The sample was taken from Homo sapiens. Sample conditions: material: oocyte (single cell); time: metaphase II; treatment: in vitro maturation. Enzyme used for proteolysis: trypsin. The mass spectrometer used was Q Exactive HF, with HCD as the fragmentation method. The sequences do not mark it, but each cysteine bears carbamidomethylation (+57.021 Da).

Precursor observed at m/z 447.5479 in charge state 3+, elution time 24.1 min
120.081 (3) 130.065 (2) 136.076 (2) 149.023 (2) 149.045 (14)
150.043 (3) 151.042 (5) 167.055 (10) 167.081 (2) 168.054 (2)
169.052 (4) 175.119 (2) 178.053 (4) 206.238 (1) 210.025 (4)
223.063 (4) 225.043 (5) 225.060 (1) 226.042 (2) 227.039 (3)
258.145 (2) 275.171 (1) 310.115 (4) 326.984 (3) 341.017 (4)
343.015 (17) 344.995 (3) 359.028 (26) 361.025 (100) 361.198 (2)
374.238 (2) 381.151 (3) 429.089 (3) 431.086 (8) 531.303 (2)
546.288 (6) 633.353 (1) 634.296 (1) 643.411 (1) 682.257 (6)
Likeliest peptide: DGHAWDIGDVQK (good)
Chemical formula: C58H85N17O20
Calculated monoisotopic mass: 1339.6157 Da
Share of listed intensity explained: 9%
Bond coverage: 6 of 11
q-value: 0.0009
Organism: Homo sapiens
Order taken from the database: D1-H3, W5-D6, G8-D9, Q11-K12
Peak labels: 258.145 = y(2)-NH3, 275.171 = y(2), 310.115 = b(3), 374.238 = y(3), 381.151 = b(4), 546.288 = y(5), 682.257 = b(6)